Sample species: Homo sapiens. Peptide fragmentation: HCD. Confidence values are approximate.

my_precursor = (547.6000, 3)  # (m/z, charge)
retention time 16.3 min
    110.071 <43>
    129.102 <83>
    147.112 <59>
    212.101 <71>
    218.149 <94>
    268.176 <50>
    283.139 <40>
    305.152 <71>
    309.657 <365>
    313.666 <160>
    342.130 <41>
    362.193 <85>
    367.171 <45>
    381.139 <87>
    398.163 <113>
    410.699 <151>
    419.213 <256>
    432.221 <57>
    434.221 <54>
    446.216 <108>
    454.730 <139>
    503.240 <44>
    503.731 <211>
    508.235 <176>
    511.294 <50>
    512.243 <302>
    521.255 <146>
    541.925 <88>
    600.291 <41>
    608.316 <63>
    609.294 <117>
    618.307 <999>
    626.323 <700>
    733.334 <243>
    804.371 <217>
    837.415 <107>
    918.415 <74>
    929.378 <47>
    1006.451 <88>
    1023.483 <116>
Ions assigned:
y1 147.11
y2 218.15
y4 434.22
y5 521.26
y6 618.31
y6++ 309.66
y7 733.33
y7++ 367.17
y8 804.37
y9 918.42
y10++ 508.24
b4 511.29
b5 626.32
b5++ 313.67
b6++ 362.19
b7 837.42
b7++ 419.21
b8++ 454.73
b9 1023.48
b9++ 512.24
y1-H2O 129.10
y5-H2O 503.24
y6-H2O 600.29
b2-NH3 268.18
b5-H2O 608.32
b5-NH3 609.29
b5-NH3++ 305.15
b7-NH3++ 410.70
b8-NH3++ 446.22
b9-NH3 1006.45
b9-NH3++ 503.73
precursor-NH3+++ 541.93
int. PN 212.10
int. PNA 283.14
int. PED 342.13
int. DPNA 398.16
Match: KRPEDPNADPSSEAK
P(correct): 0.99
Share of listed intensity explained: 96%
Bond coverage: 10 of 14
Residues the ladder does not order: K1-E4, S12-E13